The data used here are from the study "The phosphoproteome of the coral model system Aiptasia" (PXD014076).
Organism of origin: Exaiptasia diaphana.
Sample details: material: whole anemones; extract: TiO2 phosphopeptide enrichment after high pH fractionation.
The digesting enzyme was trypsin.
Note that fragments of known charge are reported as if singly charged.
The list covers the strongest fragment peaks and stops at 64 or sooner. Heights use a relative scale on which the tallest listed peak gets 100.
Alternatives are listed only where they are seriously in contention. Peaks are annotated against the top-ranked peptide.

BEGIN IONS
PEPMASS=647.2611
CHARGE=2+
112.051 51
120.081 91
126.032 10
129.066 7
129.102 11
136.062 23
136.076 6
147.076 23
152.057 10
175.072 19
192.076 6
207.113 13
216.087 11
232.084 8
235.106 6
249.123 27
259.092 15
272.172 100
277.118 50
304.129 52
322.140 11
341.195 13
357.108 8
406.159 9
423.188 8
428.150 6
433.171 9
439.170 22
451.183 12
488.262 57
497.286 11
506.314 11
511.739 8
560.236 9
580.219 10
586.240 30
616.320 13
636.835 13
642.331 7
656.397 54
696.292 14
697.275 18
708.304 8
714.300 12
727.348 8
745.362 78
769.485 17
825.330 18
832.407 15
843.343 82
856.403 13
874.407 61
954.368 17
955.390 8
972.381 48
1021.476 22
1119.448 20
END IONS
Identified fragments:
m/z 272.172: y(2)
m/z 120.081: imm(F)
m/z 843.343: y(6)
m/z 745.362: y(6)-H3PO4
m/z 874.407: y(7)-H3PO4
m/z 488.262: y(4)-H3PO4
m/z 304.129: b(3)-H2O
m/z 277.118: internal-FE
m/z 972.381: y(7)
m/z 586.240: y(4)
m/z 249.123: internal-FE-CO
m/z 147.076: a(2)
m/z 1021.476: y(8)-H3PO4
m/z 439.170: y(3)
m/z 1119.448: y(8)
m/z 175.072: b(2)
m/z 697.275: y(5)-NH3
m/z 825.330: y(6)-H2O
m/z 954.368: y(7)-H2O
m/z 259.092: internal-EE
m/z 696.292: y(5)-H2O
m/z 207.113: internal-SF-CO
m/z 616.320: y(5)-H3PO4
m/z 341.195: y(3)-H3PO4
m/z 714.300: y(5)
m/z 451.183: b(4)
m/z 322.140: b(3)
m/z 580.219: b(5)
m/z 560.236: y(8)^2
m/z 406.159: internal-FEE
m/z 433.171: b(4)-H2O
m/z 423.188: a(4)
m/z 235.106: internal-SF
Peptide: SSFEEQFS(ph)PR
Match confidence: secure, 99%
PTMs: phosphorylation on S8
Monoisotopic mass: 1292.5074 Da
Error: +0.2 ppm
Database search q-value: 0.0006
Order taken from the database: P9-R10